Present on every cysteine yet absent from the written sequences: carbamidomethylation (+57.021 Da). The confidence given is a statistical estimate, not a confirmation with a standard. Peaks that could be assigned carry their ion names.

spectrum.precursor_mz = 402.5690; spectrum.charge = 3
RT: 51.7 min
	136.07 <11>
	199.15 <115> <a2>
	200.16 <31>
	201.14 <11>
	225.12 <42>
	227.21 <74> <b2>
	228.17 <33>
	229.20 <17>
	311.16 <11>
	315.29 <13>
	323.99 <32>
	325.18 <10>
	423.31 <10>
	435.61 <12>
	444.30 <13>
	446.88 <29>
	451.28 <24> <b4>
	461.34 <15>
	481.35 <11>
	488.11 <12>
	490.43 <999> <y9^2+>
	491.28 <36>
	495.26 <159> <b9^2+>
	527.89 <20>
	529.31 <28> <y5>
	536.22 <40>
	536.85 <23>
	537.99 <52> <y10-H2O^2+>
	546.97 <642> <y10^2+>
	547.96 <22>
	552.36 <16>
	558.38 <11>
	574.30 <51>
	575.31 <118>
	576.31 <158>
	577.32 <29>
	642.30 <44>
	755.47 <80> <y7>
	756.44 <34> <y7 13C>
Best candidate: ILSHPELTPAK [0.99]
PTMs: none | Calculated mass: 1204.6816 Da | Intensity explained: 71% | Backbone bonds with an ion: 5 of 10 | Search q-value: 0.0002 | Species: Bdellovibrio bacteriovorus | Residues the ladder does not order: S3-H4, P5-E6, L7-P9, A10-K11

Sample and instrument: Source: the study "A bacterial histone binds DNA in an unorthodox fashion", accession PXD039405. Experimental condition: organism: Bdellovibrio bacteriovorus; material: cells; extract: sucrose gradient top fraction (soluble cytosolic proteins); method: LTQ Orbitrap Velos, CID, 120 min stepped gradient. Digested with trypsin. Fragmentation method: CID. Fragment m/z values are accurate only to about 0.5.